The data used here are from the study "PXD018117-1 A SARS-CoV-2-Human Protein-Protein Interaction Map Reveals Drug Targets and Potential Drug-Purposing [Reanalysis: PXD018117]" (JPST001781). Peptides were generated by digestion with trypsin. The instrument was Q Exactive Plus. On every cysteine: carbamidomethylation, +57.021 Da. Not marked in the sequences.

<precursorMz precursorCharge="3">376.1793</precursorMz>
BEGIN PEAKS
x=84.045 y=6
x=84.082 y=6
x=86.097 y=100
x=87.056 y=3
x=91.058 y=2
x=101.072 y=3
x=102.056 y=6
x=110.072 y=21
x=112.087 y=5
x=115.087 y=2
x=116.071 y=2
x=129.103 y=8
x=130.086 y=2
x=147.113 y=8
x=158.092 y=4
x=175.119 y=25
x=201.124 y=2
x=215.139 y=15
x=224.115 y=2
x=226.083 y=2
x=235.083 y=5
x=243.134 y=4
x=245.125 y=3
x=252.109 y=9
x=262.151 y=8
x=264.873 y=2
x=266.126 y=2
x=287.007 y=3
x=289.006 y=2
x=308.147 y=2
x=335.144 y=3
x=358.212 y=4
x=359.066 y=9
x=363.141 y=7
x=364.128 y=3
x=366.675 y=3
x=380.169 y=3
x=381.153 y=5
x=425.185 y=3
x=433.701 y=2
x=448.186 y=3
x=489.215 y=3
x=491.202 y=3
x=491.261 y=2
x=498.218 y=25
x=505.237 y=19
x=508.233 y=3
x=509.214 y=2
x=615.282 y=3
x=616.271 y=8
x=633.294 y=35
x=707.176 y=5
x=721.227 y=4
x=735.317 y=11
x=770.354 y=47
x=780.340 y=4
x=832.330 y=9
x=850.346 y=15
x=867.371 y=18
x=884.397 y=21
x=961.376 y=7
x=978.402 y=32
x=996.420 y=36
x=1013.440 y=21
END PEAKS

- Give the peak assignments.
  86.097: Imm-L/I, 770.354: y6, 996.420: y8-NH3, 633.294: y5, 175.119: y1, 498.218: y8-H2O++, 1013.440: y8, 884.397: y7, 110.072: Imm-H, 505.237: y4, 867.371: y7-NH3, 215.139: a2, 252.109: int NH, 616.271: y5-NH3, 262.151: y2, 363.141: int ENH-H2O, 102.056: Imm-E, 84.045: Imm-E-H2O, 381.153: int ENH, 112.087: Imm-R-NH3, 243.134: b2, 158.092: y1-NH3, 380.169: int NHQ, 615.282: y5-H2O, 87.056: Imm-N, 101.072: Imm-Q, 245.125: y2-NH3, 509.214: int ENHQ, 266.126: int HQ, 308.147: y5-H2O++, 224.115: int NH-CO, 433.701: y7-H2O++

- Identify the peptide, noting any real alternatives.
  LENHQENSR (99%)

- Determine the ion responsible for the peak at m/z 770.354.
  The peak at m/z 770.354 is the ion y6, which here means the last 6 residues (HQENSR), charge 1+.

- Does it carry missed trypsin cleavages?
  None.

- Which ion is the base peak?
  m/z 86.097 is assigned as Imm-L/I, that is, the immonium ion of leucine or isoleucine.